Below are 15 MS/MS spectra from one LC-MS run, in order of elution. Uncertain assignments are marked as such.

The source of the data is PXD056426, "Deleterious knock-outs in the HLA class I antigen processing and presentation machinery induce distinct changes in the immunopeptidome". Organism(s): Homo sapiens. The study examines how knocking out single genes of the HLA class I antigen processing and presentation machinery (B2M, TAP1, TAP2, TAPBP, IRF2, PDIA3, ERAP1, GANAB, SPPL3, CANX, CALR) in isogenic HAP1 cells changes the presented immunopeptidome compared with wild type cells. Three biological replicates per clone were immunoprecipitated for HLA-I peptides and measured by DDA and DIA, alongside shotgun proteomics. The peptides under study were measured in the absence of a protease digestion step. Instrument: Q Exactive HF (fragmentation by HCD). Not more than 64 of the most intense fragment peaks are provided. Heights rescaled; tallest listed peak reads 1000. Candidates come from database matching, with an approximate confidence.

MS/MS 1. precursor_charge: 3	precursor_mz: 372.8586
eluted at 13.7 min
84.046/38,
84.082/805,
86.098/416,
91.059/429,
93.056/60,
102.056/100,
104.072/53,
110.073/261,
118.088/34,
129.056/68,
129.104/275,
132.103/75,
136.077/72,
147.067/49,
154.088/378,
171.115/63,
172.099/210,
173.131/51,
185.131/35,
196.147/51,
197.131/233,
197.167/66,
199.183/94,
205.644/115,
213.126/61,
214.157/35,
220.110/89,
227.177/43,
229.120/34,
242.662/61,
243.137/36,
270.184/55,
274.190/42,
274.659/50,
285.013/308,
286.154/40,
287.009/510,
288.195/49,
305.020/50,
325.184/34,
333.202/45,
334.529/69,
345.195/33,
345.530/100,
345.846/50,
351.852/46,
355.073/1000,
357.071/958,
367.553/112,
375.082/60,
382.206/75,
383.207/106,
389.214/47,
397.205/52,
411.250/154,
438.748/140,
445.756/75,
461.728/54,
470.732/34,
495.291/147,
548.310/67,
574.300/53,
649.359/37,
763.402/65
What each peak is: -
Possible identities: not identified

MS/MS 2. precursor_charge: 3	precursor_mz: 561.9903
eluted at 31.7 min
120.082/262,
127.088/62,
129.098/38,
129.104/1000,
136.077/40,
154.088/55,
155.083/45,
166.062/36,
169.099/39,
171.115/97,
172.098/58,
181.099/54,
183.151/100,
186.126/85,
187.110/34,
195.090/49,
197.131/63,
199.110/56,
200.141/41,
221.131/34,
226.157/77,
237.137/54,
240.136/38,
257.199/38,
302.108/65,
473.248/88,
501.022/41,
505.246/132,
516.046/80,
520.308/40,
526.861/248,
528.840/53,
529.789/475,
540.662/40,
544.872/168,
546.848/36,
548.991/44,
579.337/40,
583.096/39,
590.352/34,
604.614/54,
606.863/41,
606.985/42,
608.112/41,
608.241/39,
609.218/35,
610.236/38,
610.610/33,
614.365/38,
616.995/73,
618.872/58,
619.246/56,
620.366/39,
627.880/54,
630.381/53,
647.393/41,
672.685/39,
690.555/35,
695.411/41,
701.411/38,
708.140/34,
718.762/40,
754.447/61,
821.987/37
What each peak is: -
Possible identities: not identified

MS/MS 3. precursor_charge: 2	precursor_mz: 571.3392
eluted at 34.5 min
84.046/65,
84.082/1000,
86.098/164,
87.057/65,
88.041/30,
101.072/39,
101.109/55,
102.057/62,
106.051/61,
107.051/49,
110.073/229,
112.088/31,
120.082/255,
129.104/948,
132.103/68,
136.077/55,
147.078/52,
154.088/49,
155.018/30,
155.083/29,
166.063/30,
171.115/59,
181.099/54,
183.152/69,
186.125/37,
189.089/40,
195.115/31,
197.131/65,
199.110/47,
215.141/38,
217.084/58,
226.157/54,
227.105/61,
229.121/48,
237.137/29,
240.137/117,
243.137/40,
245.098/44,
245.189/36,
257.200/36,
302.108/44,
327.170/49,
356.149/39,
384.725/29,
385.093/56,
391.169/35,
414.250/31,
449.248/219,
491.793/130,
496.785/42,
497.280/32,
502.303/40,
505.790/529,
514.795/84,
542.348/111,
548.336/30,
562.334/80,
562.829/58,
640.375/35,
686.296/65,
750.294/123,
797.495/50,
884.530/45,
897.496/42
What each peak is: 132.10 -> y1, 502.30 -> y5, 797.50 -> y8, 884.53 -> y9, 640.38 -> b6, 505.79 -> b10²⁺, 240.14 -> b2-H2O, 327.17 -> b3-H2O, 496.79 -> b10-H2O²⁺, 497.28 -> b10-NH3²⁺, 101.11 -> a1, 562.33 -> p-H2O²⁺, 562.83 -> p-NH3²⁺, 84.05 -> E-H2O immonium, 84.08 -> K-NH3 immonium, 86.10 -> L/I immonium, 87.06 -> N immonium, 102.06 -> E immonium
Possible identities:
1. KESPVVKGNAL (prob. 90%)
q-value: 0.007
Source protein: Focadhesin (FOCAD, Q5VW36)
Order not fixed by the main ion series: K1-E2, P4-V6, K7-A10

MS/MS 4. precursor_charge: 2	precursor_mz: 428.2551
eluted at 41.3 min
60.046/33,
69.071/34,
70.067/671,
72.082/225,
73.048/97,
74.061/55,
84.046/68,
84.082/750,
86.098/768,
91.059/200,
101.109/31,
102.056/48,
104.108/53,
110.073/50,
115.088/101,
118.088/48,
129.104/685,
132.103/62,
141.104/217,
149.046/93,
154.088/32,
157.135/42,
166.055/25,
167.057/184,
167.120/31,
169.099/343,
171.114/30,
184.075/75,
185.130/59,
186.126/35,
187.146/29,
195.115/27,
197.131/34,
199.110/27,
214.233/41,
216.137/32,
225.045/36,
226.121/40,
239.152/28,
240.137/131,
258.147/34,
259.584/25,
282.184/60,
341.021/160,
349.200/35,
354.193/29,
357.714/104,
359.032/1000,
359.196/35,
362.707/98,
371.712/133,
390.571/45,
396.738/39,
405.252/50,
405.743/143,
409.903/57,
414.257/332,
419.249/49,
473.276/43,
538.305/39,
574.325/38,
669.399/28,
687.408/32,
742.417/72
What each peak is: -
Possible identities: unidentified

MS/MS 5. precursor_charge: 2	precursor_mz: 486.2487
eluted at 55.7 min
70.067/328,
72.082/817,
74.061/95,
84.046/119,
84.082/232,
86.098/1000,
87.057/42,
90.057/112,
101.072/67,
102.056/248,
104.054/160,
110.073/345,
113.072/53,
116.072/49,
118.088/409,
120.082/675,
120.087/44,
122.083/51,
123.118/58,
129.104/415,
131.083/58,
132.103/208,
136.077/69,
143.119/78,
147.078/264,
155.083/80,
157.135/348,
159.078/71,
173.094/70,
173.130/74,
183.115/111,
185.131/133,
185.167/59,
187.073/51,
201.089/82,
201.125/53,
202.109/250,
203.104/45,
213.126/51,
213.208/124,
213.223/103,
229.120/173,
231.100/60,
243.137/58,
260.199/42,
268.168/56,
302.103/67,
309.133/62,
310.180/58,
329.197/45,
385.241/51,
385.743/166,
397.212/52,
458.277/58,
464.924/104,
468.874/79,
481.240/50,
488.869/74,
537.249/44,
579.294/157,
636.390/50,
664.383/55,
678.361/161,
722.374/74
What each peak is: -
Possible identities: unidentified

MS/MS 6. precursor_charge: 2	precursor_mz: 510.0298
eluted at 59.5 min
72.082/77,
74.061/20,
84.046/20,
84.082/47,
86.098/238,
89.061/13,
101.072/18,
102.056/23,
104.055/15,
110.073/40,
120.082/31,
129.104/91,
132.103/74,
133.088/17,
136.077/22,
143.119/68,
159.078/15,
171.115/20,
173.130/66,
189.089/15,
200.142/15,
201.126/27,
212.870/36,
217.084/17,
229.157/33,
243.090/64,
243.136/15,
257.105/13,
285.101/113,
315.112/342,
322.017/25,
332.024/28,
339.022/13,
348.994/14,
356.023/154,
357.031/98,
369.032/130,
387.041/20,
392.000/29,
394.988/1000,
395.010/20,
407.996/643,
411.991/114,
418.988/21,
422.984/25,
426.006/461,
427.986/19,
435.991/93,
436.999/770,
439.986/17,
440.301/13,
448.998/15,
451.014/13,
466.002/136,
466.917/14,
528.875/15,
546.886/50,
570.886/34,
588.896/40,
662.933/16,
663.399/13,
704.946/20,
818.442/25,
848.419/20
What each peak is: -
Possible identities: unidentified

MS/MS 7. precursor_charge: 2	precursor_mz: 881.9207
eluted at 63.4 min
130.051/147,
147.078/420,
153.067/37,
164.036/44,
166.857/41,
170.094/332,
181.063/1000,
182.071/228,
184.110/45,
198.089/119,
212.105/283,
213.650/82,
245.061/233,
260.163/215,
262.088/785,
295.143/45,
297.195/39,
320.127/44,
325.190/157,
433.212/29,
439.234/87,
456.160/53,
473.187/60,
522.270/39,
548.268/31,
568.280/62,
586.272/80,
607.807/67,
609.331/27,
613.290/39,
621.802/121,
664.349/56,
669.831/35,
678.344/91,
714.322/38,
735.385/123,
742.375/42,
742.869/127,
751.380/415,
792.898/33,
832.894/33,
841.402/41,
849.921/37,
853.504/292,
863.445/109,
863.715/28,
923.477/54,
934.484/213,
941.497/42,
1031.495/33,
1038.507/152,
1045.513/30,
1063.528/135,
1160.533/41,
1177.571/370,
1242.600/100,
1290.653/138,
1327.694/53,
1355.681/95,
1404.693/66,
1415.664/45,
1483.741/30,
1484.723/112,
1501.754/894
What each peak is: -
Possible identities: unidentified

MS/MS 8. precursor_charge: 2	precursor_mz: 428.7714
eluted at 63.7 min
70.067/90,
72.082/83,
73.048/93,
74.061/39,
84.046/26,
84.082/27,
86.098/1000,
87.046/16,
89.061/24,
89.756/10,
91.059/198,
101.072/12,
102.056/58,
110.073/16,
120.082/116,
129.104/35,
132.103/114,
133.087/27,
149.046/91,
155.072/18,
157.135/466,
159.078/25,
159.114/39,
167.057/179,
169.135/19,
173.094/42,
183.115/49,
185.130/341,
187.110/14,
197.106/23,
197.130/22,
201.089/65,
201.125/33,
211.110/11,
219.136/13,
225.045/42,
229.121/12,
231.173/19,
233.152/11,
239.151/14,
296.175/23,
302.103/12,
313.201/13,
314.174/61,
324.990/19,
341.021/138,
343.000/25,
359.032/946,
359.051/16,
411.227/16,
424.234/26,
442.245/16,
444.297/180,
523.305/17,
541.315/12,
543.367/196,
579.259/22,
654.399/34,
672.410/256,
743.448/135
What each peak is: 132.10 -> y1, 231.17 -> y2, 444.30 -> y4, 543.37 -> y5, 672.41 -> y6, 743.45 -> y7, 185.13 -> b2, 314.17 -> b3, 654.40 -> y6-H2O, 157.14 -> a2, 173.09 -> int(AE-CO), 201.09 -> int(AE), 201.13 -> int(EV-CO), 211.11 -> int(EV-H2O), 229.12 -> int(EV), 313.20 -> int(VGR), 442.25 -> int(EVGR), 72.08 -> V immonium, 84.05 -> E-H2O immonium, 86.10 -> L/I immonium, 102.06 -> E immonium
Possible identities:
1. LAEVGRVL (prob. 95%)
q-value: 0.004
Source protein: eEF1A lysine and N-terminal methyltransferase (METTL13, Q8N6R0)
Order not fixed by the main ion series: G5-R6

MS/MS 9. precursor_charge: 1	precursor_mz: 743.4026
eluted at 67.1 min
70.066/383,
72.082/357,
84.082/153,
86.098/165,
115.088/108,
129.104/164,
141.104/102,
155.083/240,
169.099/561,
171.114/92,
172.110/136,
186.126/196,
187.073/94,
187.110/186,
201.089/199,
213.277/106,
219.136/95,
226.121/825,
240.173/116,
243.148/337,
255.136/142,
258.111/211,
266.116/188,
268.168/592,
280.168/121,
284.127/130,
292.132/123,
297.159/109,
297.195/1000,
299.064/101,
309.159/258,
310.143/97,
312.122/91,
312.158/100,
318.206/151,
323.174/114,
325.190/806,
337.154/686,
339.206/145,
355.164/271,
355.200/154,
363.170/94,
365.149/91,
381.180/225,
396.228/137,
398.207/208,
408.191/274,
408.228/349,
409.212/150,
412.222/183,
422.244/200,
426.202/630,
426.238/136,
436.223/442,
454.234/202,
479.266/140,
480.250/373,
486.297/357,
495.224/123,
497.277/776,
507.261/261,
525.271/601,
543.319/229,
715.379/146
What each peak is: 219.14 -> y2, 318.21 -> y3, 486.30 -> y5, 543.32 -> y6, 201.09 -> b2, 258.11 -> b3, 355.16 -> b4, 426.20 -> b5, 525.27 -> b6, 337.15 -> b4-H2O, 408.19 -> b5-H2O, 507.26 -> b6-H2O, 398.21 -> a5, 497.28 -> a6, 226.12 -> int(AGP), 268.17 -> int(PAV), 297.16 -> int(AGPA), 325.19 -> int(GPAV), 70.07 -> P immonium, 72.08 -> V immonium, 86.10 -> L/I immonium
Possible identities:
1. EAGPAVLS (prob. 50%)
2. AEGPAVSL (prob. 30%)
3. EQPAVTV (prob. 5%)
Different peptides fit this precursor.

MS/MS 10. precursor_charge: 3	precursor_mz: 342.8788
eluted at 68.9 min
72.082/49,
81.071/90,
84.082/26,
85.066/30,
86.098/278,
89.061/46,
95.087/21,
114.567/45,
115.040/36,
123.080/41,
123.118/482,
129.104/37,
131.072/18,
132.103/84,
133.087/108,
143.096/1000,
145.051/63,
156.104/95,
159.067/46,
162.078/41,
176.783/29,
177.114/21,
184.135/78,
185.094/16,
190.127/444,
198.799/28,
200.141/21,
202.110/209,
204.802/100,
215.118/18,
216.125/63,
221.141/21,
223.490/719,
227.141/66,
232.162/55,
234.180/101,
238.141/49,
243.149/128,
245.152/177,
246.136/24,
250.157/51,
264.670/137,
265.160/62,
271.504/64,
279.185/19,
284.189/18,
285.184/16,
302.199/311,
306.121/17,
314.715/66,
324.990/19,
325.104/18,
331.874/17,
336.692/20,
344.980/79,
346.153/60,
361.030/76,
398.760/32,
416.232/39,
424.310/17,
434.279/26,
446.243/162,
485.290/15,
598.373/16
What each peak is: -
Possible identities: no reliable match

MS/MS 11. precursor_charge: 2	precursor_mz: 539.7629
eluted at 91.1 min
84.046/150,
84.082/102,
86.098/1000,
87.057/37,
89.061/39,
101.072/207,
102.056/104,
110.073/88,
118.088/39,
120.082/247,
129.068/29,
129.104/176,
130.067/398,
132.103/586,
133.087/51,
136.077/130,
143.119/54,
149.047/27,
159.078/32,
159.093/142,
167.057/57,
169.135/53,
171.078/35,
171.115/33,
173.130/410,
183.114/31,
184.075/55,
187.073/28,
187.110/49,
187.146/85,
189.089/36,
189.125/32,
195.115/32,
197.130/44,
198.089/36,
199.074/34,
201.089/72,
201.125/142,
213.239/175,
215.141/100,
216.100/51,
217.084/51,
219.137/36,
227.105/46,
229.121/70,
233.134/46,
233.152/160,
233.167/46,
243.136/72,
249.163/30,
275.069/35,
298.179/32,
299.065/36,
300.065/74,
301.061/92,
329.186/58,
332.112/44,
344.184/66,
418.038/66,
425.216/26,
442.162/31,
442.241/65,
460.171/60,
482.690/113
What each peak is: 132.10 -> y1, 233.15 -> y2, 201.13 -> b2, 329.19 -> b3, 215.14 -> y2-H2O, 183.11 -> b2-H2O, 173.13 -> a2, 332.11 -> int(SED), 460.17 -> int(QSED), 84.05 -> E-H2O immonium, 86.10 -> L/I immonium, 101.07 -> Q immonium, 102.06 -> E immonium, 159.09 -> W immonium
Possible identities:
1. SLQSEDWTL (prob. 55%)

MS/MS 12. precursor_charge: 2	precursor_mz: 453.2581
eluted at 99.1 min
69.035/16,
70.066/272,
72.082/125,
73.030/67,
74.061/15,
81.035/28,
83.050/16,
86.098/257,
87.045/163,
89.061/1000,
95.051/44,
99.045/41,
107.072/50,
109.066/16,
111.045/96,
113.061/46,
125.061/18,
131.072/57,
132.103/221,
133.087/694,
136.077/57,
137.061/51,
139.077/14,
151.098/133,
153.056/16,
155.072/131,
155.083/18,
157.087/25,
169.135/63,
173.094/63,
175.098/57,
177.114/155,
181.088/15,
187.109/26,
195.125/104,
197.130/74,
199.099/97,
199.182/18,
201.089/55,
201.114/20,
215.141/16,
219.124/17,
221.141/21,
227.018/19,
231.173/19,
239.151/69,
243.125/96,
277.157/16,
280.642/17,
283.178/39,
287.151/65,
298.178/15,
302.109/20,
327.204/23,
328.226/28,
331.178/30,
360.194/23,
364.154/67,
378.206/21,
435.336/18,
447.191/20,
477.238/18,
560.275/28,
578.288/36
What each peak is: 132.10 -> y1, 231.17 -> y2, 328.23 -> y3, 201.09 -> b2, 364.15 -> b3, 477.24 -> b4, 578.29 -> b5, 560.28 -> b5-H2O, 173.09 -> a2, 298.18 -> int(TPV), 360.19 -> int(YLT-H2O), 378.21 -> int(YLT), 70.07 -> P immonium, 72.08 -> V immonium, 74.06 -> T immonium, 86.10 -> L/I immonium, 136.08 -> Y immonium
Possible identities:
1. AEYLTPVL (prob. 90%)
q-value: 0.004
Source protein: Ubiquitin-like-conjugating enzyme ATG3 (ATG3, Q9NT62)
Order not fixed by the main ion series: A1-E2

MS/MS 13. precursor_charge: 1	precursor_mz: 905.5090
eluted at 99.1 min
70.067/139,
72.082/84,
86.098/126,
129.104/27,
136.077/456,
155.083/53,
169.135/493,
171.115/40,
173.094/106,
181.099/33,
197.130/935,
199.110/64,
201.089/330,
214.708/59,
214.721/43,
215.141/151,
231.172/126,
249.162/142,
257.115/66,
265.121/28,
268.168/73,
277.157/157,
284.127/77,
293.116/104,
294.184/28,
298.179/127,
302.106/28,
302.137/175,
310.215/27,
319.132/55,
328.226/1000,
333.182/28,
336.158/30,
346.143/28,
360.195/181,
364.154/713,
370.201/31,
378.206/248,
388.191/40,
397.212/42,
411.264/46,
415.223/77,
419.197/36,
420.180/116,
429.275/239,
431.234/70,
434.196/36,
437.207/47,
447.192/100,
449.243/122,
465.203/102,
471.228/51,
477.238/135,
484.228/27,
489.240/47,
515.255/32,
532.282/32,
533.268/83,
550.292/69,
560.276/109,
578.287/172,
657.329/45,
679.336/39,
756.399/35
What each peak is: 231.17 -> y2, 328.23 -> y3, 429.28 -> y4, 201.09 -> b2, 364.15 -> b3, 477.24 -> b4, 578.29 -> b5, 310.22 -> y3-H2O, 411.26 -> y4-H2O, 560.28 -> b5-H2O, 657.33 -> b6-H2O, 756.40 -> b7-H2O, 173.09 -> a2, 336.16 -> a3, 449.24 -> a4, 550.29 -> a5, 169.14 -> int(PV-CO), 171.12 -> int(TP-CO), 181.10 -> int(TP-H2O), 197.13 -> int(PV), 199.11 -> int(TP), 215.14 -> int(LT), 249.16 -> int(YL-CO), 265.12 -> int(EY-CO), 277.16 -> int(YL), 293.12 -> int(EY), 298.18 -> int(TPV), 360.20 -> int(YLT-H2O), 378.21 -> int(YLT), 70.07 -> P immonium, 72.08 -> V immonium, 86.10 -> L/I immonium, 136.08 -> Y immonium
Possible identities:
1. AEYLTPVL (prob. 95%)
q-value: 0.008
Source protein: Ubiquitin-like-conjugating enzyme ATG3 (ATG3, Q9NT62)
Order not fixed by the main ion series: A1-E2, V7-L8

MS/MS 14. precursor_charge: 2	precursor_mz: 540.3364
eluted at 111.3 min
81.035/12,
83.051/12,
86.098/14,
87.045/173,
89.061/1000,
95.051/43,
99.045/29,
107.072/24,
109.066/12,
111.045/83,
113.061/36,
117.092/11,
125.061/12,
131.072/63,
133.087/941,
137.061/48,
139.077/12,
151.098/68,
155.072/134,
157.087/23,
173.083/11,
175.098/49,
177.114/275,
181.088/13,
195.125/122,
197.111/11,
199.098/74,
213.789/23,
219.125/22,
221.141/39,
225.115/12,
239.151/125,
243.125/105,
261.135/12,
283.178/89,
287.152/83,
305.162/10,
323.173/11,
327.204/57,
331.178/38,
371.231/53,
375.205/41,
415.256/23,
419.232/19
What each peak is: -
Possible identities: none found

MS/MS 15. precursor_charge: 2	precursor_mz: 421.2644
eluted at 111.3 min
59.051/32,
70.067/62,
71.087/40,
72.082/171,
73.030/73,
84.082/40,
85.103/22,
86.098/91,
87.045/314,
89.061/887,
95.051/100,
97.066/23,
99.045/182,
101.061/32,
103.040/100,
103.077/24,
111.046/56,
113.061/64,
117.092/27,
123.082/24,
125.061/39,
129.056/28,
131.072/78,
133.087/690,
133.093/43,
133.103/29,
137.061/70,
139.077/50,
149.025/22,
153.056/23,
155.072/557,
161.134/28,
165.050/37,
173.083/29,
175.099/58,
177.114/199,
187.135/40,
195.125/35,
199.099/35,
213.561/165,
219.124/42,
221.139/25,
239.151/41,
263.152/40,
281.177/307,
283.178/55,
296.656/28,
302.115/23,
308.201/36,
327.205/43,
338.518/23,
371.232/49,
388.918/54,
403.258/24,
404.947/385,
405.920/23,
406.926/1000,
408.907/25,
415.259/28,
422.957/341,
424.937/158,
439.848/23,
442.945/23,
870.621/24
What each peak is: -
Possible identities: unassigned